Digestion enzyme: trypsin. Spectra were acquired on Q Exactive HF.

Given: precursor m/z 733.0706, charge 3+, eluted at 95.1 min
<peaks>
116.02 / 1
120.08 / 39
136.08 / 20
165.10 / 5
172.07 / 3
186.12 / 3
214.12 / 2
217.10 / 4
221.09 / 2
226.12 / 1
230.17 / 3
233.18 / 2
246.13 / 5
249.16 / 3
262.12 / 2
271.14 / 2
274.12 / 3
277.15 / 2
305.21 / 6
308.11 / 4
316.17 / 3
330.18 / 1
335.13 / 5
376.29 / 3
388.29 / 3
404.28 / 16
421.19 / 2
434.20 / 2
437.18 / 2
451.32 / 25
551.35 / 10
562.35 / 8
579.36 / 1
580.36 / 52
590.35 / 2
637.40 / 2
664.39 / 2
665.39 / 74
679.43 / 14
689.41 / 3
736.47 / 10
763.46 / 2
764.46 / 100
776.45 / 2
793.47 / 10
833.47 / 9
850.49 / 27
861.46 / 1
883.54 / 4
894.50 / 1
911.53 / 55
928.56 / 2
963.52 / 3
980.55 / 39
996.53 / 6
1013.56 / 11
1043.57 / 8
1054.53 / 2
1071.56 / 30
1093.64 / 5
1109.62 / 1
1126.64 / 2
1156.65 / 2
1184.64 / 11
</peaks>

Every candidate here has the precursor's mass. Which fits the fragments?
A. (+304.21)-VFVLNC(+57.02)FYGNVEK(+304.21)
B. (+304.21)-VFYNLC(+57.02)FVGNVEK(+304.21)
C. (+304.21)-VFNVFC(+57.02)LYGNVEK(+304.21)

C = (+304.21)-VFNVFC(+57.02)LYGNVEK(+304.21).

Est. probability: 99%
Assignments:
| m/z | ion |
|---|---|
| 451.32 | y1 |
| 580.36 | y2 |
| 679.43 | y3 |
| 793.47 | y4 |
| 850.49 | y5 |
| 1013.56 | y6 |
| 1126.64 | y7 |
| 404.28 | b1 |
| 551.35 | b2 |
| 665.39 | b3 |
| 764.46 | b4 |
| 911.53 | b5 |
| 1071.56 | b6 |
| 1184.64 | b7 |
| 562.35 | y2-H2O |
| 776.45 | y4-NH3 |
| 833.47 | y5-NH3 |
| 996.53 | y6-NH3 |
| 1109.62 | y7-NH3 |
| 894.50 | b5-NH3 |
| 1054.53 | b6-NH3 |
| 376.29 | a1 |
| 637.40 | a3 |
| 736.47 | a4 |
| 883.54 | a5 |
| 1043.57 | a6 |
| 1156.65 | a7 |
| 172.07 | int(GN) |
| 186.12 | int(NV-CO) |
| 214.12 | int(NV) |
| 221.09 | int(YG) |
| 246.13 | int(C(+57.02)L-CO) |
| 249.16 | int(LY-CO) |
| 262.12 | int(FN) |
| 271.14 | int(GNV) |
| 274.12 | int(C(+57.02)L) |
| 277.15 | int(LY) |
| 308.11 | int(FC(+57.02)) |
| 335.13 | int(YGN) |
| 421.19 | int(FC(+57.02)L) |
| 434.20 | int(YGNV) |
| 437.18 | int(C(+57.02)LY) |
| 120.08 | F immonium |
| 136.08 | Y immonium |
| 305.21 | intact tag |